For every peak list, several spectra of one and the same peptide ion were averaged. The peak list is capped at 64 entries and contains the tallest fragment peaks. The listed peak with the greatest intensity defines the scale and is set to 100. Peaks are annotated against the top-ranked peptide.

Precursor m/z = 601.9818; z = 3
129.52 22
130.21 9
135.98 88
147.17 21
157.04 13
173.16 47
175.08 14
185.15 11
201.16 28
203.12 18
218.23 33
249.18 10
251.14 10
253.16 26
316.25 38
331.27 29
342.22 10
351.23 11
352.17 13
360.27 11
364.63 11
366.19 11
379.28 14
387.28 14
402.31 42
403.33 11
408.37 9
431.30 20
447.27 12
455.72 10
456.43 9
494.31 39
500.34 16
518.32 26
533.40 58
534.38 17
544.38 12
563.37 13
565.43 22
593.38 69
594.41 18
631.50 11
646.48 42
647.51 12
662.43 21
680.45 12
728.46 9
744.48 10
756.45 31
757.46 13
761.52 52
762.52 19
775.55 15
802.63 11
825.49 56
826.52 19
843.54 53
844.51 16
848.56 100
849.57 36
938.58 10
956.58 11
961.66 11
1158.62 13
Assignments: 848.56 = y8, 135.98 = imm. Y, 593.38 = b6, 533.40 = y5, 825.49 = b8-H2O, 843.54 = b8, 761.52 = y7, 402.31 = y4, 646.48 = y6, 494.31 = b5, 849.57 = y8 M+1, 218.23 = y2, 756.45 = b7, 331.27 = y3, 201.16 = y2-NH3, 565.43 = a6, 147.17 = y1, 826.52 = b8-H2O M+1, 762.52 = y7 M+1, 594.41 = b6 M+1, 534.38 = y5 M+1, 844.51 = b8 M+1, 379.28 = b4, 757.46 = b7 M+1, 1158.62 = b11, 647.51 = y6 M+1, 403.33 = y4 M+1, 956.58 = b9, 961.66 = y9, 938.58 = b9-H2O, 744.48 = y7-NH3, 728.46 = a7 or b14-H2O(2+)
Top hit: GALHDVYSLSDIMALAK
Assignment confidence: 0.99
Competing matches: none
Elemental formula: C80H130N20O25S
Calculated mass: 1802.9237 Da
Order not shown by the fragments: G1-H4

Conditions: Material from Zea mays was analysed. The experiment used HCD for fragmentation. Fragment tolerance: 0.5 m/z.